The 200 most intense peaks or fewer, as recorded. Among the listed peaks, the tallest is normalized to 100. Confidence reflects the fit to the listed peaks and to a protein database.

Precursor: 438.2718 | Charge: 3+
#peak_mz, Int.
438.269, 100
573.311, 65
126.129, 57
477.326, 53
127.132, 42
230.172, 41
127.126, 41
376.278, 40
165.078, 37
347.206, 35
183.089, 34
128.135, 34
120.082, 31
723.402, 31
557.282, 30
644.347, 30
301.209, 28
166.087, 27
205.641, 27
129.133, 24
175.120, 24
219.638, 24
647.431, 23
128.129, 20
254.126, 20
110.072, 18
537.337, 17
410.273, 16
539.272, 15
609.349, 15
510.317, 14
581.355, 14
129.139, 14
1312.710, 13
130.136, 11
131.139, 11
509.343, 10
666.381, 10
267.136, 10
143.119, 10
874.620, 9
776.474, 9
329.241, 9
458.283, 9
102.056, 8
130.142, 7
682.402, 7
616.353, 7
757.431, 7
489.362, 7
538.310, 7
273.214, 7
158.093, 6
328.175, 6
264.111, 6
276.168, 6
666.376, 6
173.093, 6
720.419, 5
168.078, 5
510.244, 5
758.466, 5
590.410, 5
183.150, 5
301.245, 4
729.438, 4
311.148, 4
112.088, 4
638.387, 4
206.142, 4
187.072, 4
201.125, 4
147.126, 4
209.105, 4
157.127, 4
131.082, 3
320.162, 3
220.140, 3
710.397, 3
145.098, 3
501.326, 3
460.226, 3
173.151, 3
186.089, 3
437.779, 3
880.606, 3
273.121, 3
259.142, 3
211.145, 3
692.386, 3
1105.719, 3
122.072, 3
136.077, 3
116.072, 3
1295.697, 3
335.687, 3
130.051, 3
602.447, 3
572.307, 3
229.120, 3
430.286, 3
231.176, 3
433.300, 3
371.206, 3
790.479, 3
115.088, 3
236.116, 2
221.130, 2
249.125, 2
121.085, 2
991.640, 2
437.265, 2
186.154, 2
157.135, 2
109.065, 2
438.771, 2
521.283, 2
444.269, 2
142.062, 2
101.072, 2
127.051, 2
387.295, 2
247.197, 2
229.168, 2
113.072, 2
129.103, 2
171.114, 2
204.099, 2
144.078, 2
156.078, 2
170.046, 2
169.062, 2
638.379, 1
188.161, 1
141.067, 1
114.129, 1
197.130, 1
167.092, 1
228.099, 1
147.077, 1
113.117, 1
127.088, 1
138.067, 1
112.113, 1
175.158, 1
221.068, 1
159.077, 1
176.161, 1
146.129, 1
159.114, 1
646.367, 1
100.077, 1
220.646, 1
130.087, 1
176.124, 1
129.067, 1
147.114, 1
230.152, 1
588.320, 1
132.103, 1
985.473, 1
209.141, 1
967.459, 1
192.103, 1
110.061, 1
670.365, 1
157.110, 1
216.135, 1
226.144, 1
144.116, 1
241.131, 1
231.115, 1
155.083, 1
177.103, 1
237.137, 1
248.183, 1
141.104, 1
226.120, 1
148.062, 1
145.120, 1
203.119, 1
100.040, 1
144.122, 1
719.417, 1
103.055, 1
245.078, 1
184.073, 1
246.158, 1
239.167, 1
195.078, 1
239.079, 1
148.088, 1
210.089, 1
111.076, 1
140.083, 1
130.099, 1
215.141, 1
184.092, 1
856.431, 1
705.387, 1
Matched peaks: tag reporter = 126.129; y(2) = 477.326; tag reporter = 127.132; tag ion = 230.172; tag reporter = 127.126; y(1) = 376.278; tag reporter = 128.135; b(5) = 723.402; b(1) = 301.209; tag reporter = 129.133; b(2)++ = 219.638; y(4) = 647.431; tag reporter = 128.129; imm. H = 110.072; b(3) = 537.337; a(2) = 410.273; tag reporter = 129.139; tag reporter = 130.136; tag reporter = 131.139; a(3) = 509.343; y(5) = 776.474; imm. E = 102.056; tag reporter = 130.142; a(1) = 273.214; b(4) = 666.376; y(5)-H2O = 758.466; y(3) = 590.410; a(4) = 638.387; b(2)++ isotope = 220.140; tag ion isotope = 231.176; y(2)++ = 239.167; imm. H isotope = 111.076; b(5)-H2O = 705.387
Candidate: (tmt)-AHVEGITK(tmt) (prob. 0.99)
Modified residues: a TMT 6/10/11-plex tag on the N-terminus and a TMT 6/10/11-plex tag on K8; Chemical formula: C53[13C]8H103N13[15N]2O16; Matched intensity: 40%; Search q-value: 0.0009; Stretches of unproven order: none

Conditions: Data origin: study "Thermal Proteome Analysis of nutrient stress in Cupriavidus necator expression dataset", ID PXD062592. The origin of the sample is Cupriavidus necator H16. Sample details: strain: H16; material: cells. Digested with trypsin. Instrument of acquisition: Q Exactive. Multiply charged fragments may be listed at their singly charged m/z, since the data were charge-deconvoluted.